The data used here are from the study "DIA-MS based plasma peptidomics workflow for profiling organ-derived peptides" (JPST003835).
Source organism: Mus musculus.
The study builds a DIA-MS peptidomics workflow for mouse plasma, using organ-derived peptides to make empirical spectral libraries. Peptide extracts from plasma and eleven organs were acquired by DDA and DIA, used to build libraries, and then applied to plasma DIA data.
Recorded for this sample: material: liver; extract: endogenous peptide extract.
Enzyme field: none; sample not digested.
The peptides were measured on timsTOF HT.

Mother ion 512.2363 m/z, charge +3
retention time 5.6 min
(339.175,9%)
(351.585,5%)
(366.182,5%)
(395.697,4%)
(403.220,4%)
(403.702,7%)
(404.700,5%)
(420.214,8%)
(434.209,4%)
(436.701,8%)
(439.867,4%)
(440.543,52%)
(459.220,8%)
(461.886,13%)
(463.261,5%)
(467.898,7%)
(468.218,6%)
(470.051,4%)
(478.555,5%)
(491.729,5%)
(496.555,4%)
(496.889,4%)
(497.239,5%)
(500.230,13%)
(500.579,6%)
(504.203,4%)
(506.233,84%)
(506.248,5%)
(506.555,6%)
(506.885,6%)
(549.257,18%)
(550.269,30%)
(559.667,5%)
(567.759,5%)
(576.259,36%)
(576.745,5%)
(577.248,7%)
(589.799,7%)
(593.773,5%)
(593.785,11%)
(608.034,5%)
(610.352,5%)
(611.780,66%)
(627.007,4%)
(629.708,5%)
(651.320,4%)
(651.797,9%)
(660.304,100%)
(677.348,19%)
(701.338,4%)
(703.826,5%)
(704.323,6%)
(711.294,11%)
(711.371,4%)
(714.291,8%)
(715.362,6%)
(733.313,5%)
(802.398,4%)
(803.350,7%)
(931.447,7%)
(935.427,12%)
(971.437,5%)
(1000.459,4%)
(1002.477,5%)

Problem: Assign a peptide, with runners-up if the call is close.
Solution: QSPASEEEKEAKSD (secure, 99%)

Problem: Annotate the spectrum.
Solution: {"y4": 420.214, "y5": 549.257, "y6": 677.348, "y6^2": 339.175, "y7^2": 403.702, "y8": 935.427, "y8^2": 468.218, "y10^2": 576.259, "y11^2": 611.780, "y12^2": 660.304, "y12^3": 440.543, "y13^2": 703.826, "b11^2": 593.773, "b13^2": 701.338, "y8-H2O^2": 459.220, "y10-NH3^2": 567.759, "y12-NH3^2": 651.797, "b4-H2O": 366.182, "b7-H2O": 711.294, "precursor-H2O^3": 506.233, "precursor-NH3^3": 506.555, "precursor-NH3^3 M+1": 506.885, "y13^2 M+1": 704.323}